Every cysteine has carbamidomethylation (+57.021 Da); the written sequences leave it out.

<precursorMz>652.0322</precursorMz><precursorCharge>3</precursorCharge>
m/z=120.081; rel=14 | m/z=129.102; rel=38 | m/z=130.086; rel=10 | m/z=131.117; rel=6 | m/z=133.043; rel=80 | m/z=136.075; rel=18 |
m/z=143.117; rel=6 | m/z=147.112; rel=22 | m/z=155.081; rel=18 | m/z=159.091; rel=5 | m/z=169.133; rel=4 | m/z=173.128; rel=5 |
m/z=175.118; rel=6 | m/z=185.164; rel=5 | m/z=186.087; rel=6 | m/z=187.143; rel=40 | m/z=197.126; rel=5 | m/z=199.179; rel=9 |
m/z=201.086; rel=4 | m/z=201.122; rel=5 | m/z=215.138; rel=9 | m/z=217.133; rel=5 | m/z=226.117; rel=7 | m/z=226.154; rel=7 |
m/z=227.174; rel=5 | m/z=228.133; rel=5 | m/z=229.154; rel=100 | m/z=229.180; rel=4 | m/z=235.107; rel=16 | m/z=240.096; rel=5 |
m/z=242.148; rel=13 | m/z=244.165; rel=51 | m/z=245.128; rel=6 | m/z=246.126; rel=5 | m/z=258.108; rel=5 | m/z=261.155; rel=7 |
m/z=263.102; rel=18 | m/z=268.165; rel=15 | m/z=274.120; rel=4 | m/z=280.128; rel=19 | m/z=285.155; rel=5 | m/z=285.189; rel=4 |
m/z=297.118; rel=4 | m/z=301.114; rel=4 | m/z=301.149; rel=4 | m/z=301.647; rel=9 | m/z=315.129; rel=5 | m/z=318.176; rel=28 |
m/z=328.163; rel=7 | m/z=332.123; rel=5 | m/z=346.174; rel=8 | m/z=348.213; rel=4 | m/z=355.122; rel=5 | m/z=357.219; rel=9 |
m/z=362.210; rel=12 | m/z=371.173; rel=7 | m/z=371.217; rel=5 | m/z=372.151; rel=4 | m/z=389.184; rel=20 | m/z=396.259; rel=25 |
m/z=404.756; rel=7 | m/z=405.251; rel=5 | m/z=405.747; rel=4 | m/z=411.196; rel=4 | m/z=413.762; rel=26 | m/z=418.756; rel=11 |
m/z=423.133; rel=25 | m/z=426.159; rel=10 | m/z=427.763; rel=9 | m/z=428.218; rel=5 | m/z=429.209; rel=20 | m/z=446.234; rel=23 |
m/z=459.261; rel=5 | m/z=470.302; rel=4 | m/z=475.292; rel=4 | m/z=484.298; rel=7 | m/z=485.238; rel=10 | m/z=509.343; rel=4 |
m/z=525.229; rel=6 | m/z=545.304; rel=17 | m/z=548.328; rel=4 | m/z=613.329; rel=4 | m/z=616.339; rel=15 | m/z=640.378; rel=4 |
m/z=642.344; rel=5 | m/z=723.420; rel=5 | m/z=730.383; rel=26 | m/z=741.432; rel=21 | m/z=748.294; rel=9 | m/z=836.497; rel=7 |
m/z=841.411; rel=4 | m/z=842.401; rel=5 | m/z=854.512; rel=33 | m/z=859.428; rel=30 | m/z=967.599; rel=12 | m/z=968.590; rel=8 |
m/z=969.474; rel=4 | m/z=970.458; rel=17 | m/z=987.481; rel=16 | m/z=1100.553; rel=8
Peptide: PGLKPFTILQENAVQGNK (prob. 0.99)
Molecular formula: C88H144N24O26; Explained intensity: 44%; From protein: Mucin-2 (Fcgbpl1, E9PVG8); Residues: 868-885; Species: Mus musculus; Order not shown by the fragments: P1-G2, P5-F6
Peak identities:
- 120.081: immonium F
- 129.102: y1-H2O
- 130.086: y1-NH3
- 147.112: y1
- 155.081: b2
- 261.155: y2
- 268.165: b3
- 285.155: int NAV
- 297.118: int ENA-H2O
- 301.149: y3-NH3
- 315.129: int ENA
- 318.176: y3
- 328.163: int PFT-H2O
- 346.174: int PFT
- 362.210: b7-H2O^2
- 371.217: b7^2
- 372.151: int QEN
- 396.259: b4
- 418.756: b8-H2O^2
- 427.763: b8^2
- 429.209: y4-NH3
- 446.234: y4
- 459.261: int PFTI
- 475.292: b9-H2O^2
- 484.298: b9^2
- 485.238: y9-H2O^2
- 545.304: y5
- 548.328: b10^2
- 616.339: y6
- 640.378: b6
- 723.420: b7-H2O
- 730.383: y7
- 741.432: b7
- 836.497: b8-H2O
- 841.411: y8-H2O
- 842.401: y8-NH3
- 854.512: b8
- 859.428: y8
- 967.599: b9
- 969.474: y9-H2O
- 970.458: y9-NH3
- 987.481: y9

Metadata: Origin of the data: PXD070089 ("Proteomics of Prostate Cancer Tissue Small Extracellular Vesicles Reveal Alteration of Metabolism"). Taxon: Mus musculus. Sample conditions: material: prostate tissue small extracellular vesicles; extract: ultracentrifugation with iodixanol density cushion. Protease for the digest: trypsin. The measurements used Q Exactive HF as the mass spectrometer and HCD for fragmentation.